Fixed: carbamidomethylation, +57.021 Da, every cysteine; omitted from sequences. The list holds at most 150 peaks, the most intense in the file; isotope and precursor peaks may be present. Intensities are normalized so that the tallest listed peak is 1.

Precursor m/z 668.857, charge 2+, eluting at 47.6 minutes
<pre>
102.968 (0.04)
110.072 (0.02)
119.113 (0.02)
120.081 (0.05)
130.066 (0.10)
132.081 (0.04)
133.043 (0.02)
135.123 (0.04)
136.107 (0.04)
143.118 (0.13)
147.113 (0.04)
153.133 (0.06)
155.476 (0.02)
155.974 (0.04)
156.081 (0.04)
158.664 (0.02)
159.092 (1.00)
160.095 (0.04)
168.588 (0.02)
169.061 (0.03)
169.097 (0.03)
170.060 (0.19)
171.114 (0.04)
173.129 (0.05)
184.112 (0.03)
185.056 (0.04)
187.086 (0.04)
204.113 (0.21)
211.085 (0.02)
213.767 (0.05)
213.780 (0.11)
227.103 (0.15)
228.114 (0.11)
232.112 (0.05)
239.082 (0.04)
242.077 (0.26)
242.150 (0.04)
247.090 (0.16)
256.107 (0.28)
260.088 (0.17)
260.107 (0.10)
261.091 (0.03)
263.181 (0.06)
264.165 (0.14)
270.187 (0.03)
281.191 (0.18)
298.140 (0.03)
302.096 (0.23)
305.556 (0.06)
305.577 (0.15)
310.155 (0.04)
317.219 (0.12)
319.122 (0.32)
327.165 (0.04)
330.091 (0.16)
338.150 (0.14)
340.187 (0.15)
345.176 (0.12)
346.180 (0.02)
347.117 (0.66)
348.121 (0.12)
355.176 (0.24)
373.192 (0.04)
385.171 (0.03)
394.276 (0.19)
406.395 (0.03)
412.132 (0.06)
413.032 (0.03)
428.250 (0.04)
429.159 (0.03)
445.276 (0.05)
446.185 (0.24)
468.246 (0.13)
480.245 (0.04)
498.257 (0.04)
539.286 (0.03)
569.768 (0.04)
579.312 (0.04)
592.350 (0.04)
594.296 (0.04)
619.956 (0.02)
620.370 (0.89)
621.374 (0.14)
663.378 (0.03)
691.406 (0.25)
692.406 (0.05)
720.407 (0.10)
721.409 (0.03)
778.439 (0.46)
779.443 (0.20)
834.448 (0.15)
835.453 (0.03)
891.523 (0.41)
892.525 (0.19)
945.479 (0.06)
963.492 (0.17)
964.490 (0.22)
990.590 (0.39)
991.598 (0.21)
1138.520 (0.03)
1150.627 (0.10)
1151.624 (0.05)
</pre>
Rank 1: WCVLSAPEIQK[+6.0201]
Estimated confidence: 99%
Other candidates: n/a
Modified residues: a heavy SILAC label on K11; Formula: C54[13C]6H95N15O17S; Matched intensity: 58%; Cleavages seen: 9 of 10; Protein: Melanotransferrin (Meltf, Q9R0R1); Residues: 368-378; Species: Mus musculus; Order not shown by the fragments: P7-E8
Assigned peaks:
133.043  imm C(cam)
135.123  y1-18
136.107  y1-17
153.133  y1
159.092  imm W
160.095  imm W iso1
169.097  internal AP
227.103  internal PE
232.112  internal CV-28
242.150  internal IQ
260.107  internal CV
263.181  y2-18
264.165  y2-17
281.191  y2
298.140  internal APE
319.122  a2
340.187  internal PEI
347.117  b2
348.121  b2 iso1
373.192  internal CVL
385.171  internal SAPE
394.276  y3
446.185  b3
468.246  internal PEIQ
620.370  y5
621.374  y5 iso1
691.406  y6
692.406  y6 iso1
778.439  y7
779.443  y7 iso1
891.523  y8
892.525  y8 iso1
990.590  y9
991.598  y9 iso1
1150.627  y10
1151.624  y10 iso1

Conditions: Derived from Mus musculus. The sample: treatment: pulsed SILAC heavy lysine diet. Protease: trypsin. Peptide fragmentation: HCD.